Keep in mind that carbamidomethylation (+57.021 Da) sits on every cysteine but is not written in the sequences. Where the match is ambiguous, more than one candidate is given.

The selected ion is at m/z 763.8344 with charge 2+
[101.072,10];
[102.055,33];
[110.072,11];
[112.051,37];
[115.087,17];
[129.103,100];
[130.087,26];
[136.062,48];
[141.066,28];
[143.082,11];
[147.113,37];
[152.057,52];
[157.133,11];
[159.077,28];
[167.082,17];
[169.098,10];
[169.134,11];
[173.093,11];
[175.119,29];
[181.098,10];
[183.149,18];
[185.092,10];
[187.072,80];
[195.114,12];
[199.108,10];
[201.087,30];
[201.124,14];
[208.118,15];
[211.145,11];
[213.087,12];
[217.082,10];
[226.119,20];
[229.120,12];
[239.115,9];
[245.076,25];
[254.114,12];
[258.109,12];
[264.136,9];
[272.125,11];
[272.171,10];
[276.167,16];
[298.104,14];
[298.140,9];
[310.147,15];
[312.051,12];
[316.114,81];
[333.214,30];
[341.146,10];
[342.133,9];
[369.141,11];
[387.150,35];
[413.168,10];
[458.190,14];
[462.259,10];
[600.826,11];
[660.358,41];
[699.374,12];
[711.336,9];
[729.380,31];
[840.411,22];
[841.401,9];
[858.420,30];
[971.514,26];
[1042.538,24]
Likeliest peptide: ADEAALES(+79.97)PTESVK (very strong)
Modifications: phosphorylation on S8
Molecular formula: C60H100N15O29P
Monoisotopic mass: 1525.6549 Da
Error: -0.4 ppm
Matched intensity: 49%
Bonds covered: 8 of 13
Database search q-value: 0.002
Observed mass: 1525.654 Da
Peptide ends: one end was not made by the enzyme
Order not shown by the fragments: A1-D2, L6-S8, P9-T10, S12-V13
Explained peaks:
[101.072,10] n/a;
[102.055,33] imm E;
[110.072,11] n/a;
[112.051,37] n/a;
[115.087,17] n/a;
[129.103,100] y1-H2O;
[130.087,26] y1-NH3;
[136.062,48] n/a;
[141.066,28] n/a;
[143.082,11] n/a;
[147.113,37] y1;
[152.057,52] n/a;
[157.133,11] n/a;
[159.077,28] a2;
[167.082,17] n/a;
[169.098,10] n/a;
[169.134,11] n/a;
[173.093,11] n/a;
[175.119,29] n/a;
[181.098,10] n/a;
[183.149,18] n/a;
[185.092,10] n/a;
[187.072,80] b2;
[195.114,12] n/a;
[199.108,10] n/a;
[201.087,30] n/a;
[201.124,14] n/a;
[208.118,15] n/a;
[211.145,11] n/a;
[213.087,12] n/a;
[217.082,10] n/a;
[226.119,20] n/a;
[229.120,12] n/a;
[239.115,9] n/a;
[245.076,25] n/a;
[254.114,12] int(EAA-H2O);
[258.109,12] n/a;
[264.136,9] n/a;
[272.125,11] int(EAA);
[272.171,10] n/a;
[276.167,16] n/a;
[298.104,14] b3-H2O;
[298.140,9] n/a;
[310.147,15] n/a;
[312.051,12] n/a;
[316.114,81] b3;
[333.214,30] y3;
[341.146,10] n/a;
[342.133,9] n/a;
[369.141,11] b4-H2O;
[387.150,35] b4;
[413.168,10] n/a;
[458.190,14] b5;
[462.259,10] y4;
[600.826,11] n/a;
[660.358,41] y6;
[699.374,12] n/a;
[711.336,9] n/a;
[729.380,31] y7-H3PO4;
[840.411,22] n/a;
[841.401,9] n/a;
[858.420,30] y8-H3PO4;
[971.514,26] y9-H3PO4;
[1042.538,24] y10-H3PO4

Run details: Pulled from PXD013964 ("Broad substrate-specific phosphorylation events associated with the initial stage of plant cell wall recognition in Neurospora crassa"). The sample was obtained from Neurospora crassa. Protease for the digest: trypsin. Acquisition was done on Q Exactive.